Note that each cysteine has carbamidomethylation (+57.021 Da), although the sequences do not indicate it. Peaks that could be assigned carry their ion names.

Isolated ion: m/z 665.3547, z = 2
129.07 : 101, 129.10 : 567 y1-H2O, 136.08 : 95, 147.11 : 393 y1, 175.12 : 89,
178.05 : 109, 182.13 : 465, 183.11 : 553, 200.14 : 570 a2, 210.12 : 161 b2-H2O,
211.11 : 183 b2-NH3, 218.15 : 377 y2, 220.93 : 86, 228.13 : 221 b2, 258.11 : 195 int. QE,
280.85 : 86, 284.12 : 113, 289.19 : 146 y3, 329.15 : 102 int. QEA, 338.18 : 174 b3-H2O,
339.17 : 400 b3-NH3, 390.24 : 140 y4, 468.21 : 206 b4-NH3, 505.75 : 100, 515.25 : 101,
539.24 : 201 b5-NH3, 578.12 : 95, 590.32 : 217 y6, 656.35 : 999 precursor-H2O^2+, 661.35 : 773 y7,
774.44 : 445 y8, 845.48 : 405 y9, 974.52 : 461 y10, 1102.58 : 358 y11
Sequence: QVQEALAAETAAK, very strong, 99%
Mods: none
Elemental formula: C56H96N16O21
Monoisotopic mass: 1328.6936 Da
Bond coverage: 10 of 12
Source protein: Myosin-2 heavy chain (mhcA, P08799)
Residues: 1042-1054
Taxon: Dictyostelium discoideum
Order not fixed by the main ion series: Q1-V2, A8-E9

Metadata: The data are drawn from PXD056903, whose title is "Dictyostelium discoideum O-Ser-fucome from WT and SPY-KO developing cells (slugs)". Material from Dictyostelium discoideum was analysed. O-fucosylated proteins of Dictyostelium discoideum slugs were captured by immunoprecipitation with anti-O-Ser-fucose antibodies. Wild-type AX3 was compared with a spy knockout lacking the O-fucosyltransferase, using three biological replicates with three technical replicates each. Sample conditions: strain: AX3; genotype: wild type; treatment: immunoprecipitation with anti-O-Ser-fucose antibody; extract: anti-FOS immunoprecipitate. The protease used was trypsin. The fragmentation method was HCD, and the measurements were made on Q Exactive Plus.